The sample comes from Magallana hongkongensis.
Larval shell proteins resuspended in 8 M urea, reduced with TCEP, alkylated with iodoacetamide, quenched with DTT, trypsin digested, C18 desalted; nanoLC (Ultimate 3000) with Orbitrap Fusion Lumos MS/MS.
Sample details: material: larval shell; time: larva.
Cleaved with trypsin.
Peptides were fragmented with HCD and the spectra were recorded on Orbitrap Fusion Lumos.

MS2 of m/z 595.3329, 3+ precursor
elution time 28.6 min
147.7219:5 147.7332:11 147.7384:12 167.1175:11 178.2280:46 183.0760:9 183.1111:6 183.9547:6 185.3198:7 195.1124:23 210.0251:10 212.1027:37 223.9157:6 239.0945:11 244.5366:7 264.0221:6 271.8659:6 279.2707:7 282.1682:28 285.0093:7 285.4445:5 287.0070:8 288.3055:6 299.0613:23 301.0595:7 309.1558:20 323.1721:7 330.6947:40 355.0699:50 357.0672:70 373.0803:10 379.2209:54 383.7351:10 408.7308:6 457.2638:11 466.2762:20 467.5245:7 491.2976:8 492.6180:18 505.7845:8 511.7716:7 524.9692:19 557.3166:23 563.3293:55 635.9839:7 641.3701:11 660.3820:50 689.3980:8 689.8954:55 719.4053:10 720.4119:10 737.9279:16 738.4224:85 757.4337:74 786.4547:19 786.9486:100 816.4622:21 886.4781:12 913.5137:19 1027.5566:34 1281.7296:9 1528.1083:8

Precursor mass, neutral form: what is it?
1782.977 Da; that is (m/z − 1.00728) times 3.

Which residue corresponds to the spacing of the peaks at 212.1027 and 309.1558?
The observed gap, 97.0531, agrees with the residue mass of proline (P), 97.0528.

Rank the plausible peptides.
#1 GGPPPPPAKVQ[Deamidated]PPPPPPR - 0.99

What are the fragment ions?
167.1175: int(PP-CO); 195.1124: int(PP); 212.1027: b3; 282.1682: y5²⁺; 309.1558: b4; 330.6947: y6²⁺; 379.2209: y7²⁺; 466.2762: y4; 491.2976: int(PPPAK); 524.9692: y15³⁺; 557.3166: y16³⁺; 563.3293: y5; 641.3701: y12²⁺; 660.3820: y6; 689.8954: y13²⁺; 738.4224: y14²⁺; 757.4337: y7; 786.9486: y15²⁺; 886.4781: y8; 1027.5566: b11; 1281.7296: y12